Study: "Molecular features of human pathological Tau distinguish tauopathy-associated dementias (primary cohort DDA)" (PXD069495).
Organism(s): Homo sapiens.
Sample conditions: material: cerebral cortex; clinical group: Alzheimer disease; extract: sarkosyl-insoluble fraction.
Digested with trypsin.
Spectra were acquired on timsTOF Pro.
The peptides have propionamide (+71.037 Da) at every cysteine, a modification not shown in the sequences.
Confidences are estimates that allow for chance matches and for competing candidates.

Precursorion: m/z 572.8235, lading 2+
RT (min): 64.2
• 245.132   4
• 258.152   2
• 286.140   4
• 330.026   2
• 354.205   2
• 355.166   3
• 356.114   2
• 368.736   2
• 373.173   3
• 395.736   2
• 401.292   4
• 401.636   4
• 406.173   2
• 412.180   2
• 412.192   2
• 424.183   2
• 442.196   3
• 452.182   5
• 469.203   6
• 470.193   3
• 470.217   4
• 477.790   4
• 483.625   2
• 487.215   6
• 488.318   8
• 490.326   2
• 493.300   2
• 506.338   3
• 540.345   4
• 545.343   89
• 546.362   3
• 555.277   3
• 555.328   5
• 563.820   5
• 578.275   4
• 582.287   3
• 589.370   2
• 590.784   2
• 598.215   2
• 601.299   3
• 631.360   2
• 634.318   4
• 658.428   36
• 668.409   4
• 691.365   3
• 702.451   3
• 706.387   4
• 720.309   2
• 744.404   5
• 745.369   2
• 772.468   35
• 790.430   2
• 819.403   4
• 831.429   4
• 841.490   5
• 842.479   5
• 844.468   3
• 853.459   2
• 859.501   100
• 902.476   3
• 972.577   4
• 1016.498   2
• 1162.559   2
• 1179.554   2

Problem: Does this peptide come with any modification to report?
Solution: No modification to report.

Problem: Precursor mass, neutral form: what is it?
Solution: It is 1143.632 Da, since (m/z − 1.00728) × 2 gives that value.

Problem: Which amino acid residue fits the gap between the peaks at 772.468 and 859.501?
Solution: They sit 87.033 apart, and that matches serine (S) (residue mass 87.032).

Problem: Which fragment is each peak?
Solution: 286.140 = b3 | 355.166 = b4-H2O | 373.173 = b4 | 401.292 = y3 | 469.203 = b5-H2O | 470.193 = b5-NH3 | 477.790 = y9-H2O++ | 487.215 = b5 | 488.318 = y4 | 545.343 = y5 | 563.820 = p-H2O++ | 582.287 = b6-H2O | 658.428 = y6 | 772.468 = y7 | 841.490 = y8-H2O | 842.479 = y8-NH3 | 859.501 = y8 | 972.577 = y9

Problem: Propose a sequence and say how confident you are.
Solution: DGISNIGSIIR (0.99)

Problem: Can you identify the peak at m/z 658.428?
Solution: At m/z 658.428 the ion is y6, which denotes the last 6 residues (IGSIIR), charge 1+.